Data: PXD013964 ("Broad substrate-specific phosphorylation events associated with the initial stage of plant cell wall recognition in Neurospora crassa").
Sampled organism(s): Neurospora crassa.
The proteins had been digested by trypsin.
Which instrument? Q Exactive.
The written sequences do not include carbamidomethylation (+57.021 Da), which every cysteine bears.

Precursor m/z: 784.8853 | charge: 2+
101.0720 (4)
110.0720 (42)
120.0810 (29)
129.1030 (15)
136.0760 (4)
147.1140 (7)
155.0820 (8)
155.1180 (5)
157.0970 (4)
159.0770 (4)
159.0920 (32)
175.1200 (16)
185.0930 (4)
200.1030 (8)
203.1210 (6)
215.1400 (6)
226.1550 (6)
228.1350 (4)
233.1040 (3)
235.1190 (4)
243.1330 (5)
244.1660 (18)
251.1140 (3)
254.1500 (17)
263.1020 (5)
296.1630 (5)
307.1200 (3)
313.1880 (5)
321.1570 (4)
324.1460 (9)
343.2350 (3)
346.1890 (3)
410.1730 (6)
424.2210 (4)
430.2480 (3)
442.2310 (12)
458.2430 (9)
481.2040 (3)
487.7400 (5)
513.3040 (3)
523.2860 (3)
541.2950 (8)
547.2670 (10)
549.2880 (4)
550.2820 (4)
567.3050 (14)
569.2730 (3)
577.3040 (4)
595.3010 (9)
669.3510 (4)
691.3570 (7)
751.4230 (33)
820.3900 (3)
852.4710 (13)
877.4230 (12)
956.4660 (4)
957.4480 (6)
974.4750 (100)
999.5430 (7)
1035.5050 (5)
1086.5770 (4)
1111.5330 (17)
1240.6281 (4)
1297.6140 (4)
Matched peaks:
imm(H) 110.0720
int PG 155.0820
b2 159.0770
imm(W) 159.0920
y1 175.1200
int TL 215.1400
int HP 235.1190
a3 244.1660
b3-18 254.1500
int WH 324.1460
a4 430.2480
b4 458.2430
y9(2+) 487.7400
a5 567.3050
b5 595.3010
y6 691.3570
y8 877.4230
y9-18 956.4660
y9-17 957.4480
y9 974.4750
y10 1111.5330
y11 1297.6140
Suggested sequence: GTLWHPGENTIMGR - 0.99
Molecular formula: C68H105N21O20S; Mass error: -0.3 ppm; Matched intensity: 56%; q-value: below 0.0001; Protein match: Large ribosomal subunit protein bL27m (mrp7, Q1K730); Neutral mass: 1567.756 Da; Order not fixed by the main ion series: G1-T2, G7-E8, N9-G13